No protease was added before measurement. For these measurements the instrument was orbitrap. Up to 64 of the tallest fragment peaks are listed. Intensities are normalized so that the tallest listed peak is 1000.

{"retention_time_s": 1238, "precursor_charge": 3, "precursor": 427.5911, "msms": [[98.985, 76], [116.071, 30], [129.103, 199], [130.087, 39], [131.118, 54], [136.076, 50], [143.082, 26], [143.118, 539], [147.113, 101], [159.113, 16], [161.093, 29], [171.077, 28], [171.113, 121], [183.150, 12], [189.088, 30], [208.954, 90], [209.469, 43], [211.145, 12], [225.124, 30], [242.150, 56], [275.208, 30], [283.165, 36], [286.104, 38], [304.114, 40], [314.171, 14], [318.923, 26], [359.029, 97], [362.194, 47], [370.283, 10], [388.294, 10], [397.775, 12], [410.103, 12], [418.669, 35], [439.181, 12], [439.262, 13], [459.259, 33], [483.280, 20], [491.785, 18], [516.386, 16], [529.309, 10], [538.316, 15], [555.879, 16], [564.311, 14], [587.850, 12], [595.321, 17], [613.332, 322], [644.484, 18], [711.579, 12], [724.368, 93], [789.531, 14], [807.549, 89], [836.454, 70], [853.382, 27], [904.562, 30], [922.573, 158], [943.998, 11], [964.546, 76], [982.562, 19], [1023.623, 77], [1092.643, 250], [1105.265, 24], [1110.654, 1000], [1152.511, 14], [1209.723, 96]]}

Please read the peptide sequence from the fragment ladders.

Converting the precursor at m/z 427.5911 (3+) to neutral mass gives 1279.751 Da.

y ladder, read from the C-terminal end, beginning with water plus a proton (19.018):
y1 147.113: +128.095 = K
y2 275.208: +128.095 = K
y3 388.294: +113.086 = L/I
y4 516.386: +128.092 = K
y5 644.484: +128.098 = K
y6 807.549: +163.065 = Y
y7 922.573: +115.024 = D
y8 1023.623: +101.050 = T
y9 1110.654: +87.031 = S
y10 1209.723: +99.069 = V
MH+ - last y ion: 71.04 = A

The peptide assignment is AVSTDYKKLKK, for which the calculated mass is 1279.750 Da. The ladders do not distinguish L from I.

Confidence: 0.99
Fragment ions: 129.103 = y1-H2O, 130.087 = y1-NH3, 136.076 = Imm-Y, 143.118 = a2, 147.113 = y1, 161.093 = int(ST-CO), 171.077 = int(ST-H2O), 171.113 = b2, 189.088 = int(ST), 275.208 = y2, 286.104 = int(STD-H2O), 304.114 = int(STD), 370.283 = y3-H2O, 388.294 = y3, 516.386 = y4, 644.484 = y5, 807.549 = y6, 904.562 = y7-H2O, 922.573 = y7, 1023.623 = y8, 1092.643 = y9-H2O, 1110.654 = y9, 1209.723 = y10